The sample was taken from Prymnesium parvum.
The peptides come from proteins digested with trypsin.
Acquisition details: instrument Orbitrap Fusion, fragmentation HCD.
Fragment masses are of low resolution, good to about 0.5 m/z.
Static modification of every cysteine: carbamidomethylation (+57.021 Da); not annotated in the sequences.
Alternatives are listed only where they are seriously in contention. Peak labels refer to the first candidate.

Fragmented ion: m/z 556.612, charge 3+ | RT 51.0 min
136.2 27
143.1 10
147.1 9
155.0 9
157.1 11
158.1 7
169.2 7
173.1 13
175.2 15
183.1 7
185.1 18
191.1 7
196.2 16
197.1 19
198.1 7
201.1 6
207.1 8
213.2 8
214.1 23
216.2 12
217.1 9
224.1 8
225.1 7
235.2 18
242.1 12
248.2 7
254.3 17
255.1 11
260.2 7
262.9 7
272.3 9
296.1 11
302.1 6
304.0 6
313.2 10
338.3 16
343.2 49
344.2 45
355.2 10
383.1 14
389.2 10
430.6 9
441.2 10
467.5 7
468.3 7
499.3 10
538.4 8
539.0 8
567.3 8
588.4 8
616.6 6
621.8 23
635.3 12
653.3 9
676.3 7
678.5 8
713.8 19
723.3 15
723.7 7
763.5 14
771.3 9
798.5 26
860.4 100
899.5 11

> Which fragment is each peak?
[(175.2, "y1"), (389.2, "y3"), (676.3, "y6"), (763.5, "y7"), (860.4, "y8"), (430.6, "y8++"), (499.3, "y9++"), (621.8, "y12++"), (678.5, "y13++"), (713.8, "y14++"), (242.1, "b2"), (313.2, "b3"), (224.1, "b2-H2O"), (296.1, "b3-NH3"), (653.3, "b7-H2O"), (157.1, "y1-H2O or b3++")]

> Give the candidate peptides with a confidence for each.
QLALSSAHPSGDDTLR
Confidence: confident

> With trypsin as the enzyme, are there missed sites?
It has none.